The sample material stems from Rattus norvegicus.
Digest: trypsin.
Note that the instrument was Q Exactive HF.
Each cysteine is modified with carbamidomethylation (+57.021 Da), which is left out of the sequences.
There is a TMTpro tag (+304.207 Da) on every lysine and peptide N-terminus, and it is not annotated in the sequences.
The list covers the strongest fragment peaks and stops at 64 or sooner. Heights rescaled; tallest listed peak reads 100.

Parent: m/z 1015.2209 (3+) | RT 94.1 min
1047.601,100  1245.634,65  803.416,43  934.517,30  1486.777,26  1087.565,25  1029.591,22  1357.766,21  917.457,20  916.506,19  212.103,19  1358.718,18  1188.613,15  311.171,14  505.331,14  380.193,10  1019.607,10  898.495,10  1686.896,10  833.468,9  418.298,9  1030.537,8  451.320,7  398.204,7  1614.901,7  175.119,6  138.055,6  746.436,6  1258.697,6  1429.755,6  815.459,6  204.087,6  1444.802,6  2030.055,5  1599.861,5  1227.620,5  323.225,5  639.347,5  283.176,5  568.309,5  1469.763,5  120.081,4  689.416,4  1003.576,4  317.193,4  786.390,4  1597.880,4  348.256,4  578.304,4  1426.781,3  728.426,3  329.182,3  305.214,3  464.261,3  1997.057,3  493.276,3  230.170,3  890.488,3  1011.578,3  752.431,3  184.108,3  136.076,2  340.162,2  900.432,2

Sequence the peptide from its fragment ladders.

Precursor record: m/z 1015.2209 | charge 3+ | neutral mass 3042.641 Da.

y series, read from the C-terminus, starting from water plus a proton (19.018):
y1 175.119: +156.101 = R
y3 317.193: +142.074 = possibly A + A
y4 464.261: +147.068 = F
y5 578.304: +114.043 = N
y7 803.416: +225.112 = a gap consistent with P + Q
y8 917.457: +114.041 = N
y9 1030.537: +113.080 = L/I
y10 1087.565: +57.028 = G
y11 1188.613: +101.048 = T
y12 1245.634: +57.021 = G
y13 1358.718: +113.084 = L/I
y14 1429.755: +71.037 = A
y15 1486.777: +57.022 = G
y16 1599.861: +113.084 = L/I
y17 1686.896: +87.035 = S
y 1997.057: +310.161 = an open gap
Going from the last y ion to the whole peptide (MH+): 1046.59 = an open gap

Reading from the N-terminal end, the b series starts at a proton (1.007):
b1 418.298: +417.291 = L/I with the terminal +304.21
b2 505.331: +87.033 = S
b4 689.416: +184.085 = a gap consistent with P + S
b5 746.436: +57.020 = G
b6 833.468: +87.032 = S
b7 934.517: +101.049 = T
b8 1047.601: +113.084 = L/I
b10 1258.697: +211.096 = a gap consistent with N + P
b11 1357.766: +99.069 = V
b12 1444.802: +87.036 = S
b14 1614.901: +170.099 = a gap consistent with A + V, or G + L/I

The steps fix LS<gap 184.085>GSTL<gap 211.096>VSLGALGTGLN<gap 225.112>NF<gap 142.074>R, where a mass stands for residues that they leave open. I and L are not distinguished.

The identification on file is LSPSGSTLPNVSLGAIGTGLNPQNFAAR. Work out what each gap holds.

184.085 = PS (calculated 184.085)
211.096 = PN (calculated 211.096)
225.112 = PQ (calculated 225.111)
142.074 = AA (calculated 142.074)
The peptide's calculated mass is 3042.642 Da.

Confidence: very high
Fragment matches: 175.119 [y1], 317.193 [y3], 464.261 [y4], 578.304 [y5], 803.416 [y7], 917.457 [y8], 1030.537 [y9], 1087.565 [y10], 1188.613 [y11], 1245.634 [y12], 1358.718 [y13], 1429.755 [y14], 1486.777 [y15], 1599.861 [y16], 1686.896 [y17], 1997.057 [y20], 418.298 [b1], 505.331 [b2], 689.416 [b4], 746.436 [b5], 833.468 [b6], 934.517 [b7], 1047.601 [b8], 1258.697 [b10], 1357.766 [b11], 1444.802 [b12], 1614.901 [b14], 786.390 [y7-NH3], 900.432 [y8-NH3], 1227.620 [y12-H2O], 1469.763 [y15-NH3], 728.426 [b5-H2O], 815.459 [b6-H2O], 916.506 [b7-H2O], 1029.591 [b8-H2O], 1426.781 [b12-H2O], 1597.880 [b14-NH3], 1019.607 [a8], 184.108 [int. PN-CO], 212.103 [int. PN], 311.171 [int. PNV], 329.182 [int. SLGA], 340.162 [int. NPQ], 398.204 [int. PNVS], 568.309 [int. PNVSLG], 120.081 [F immonium], 305.214 [tag ion]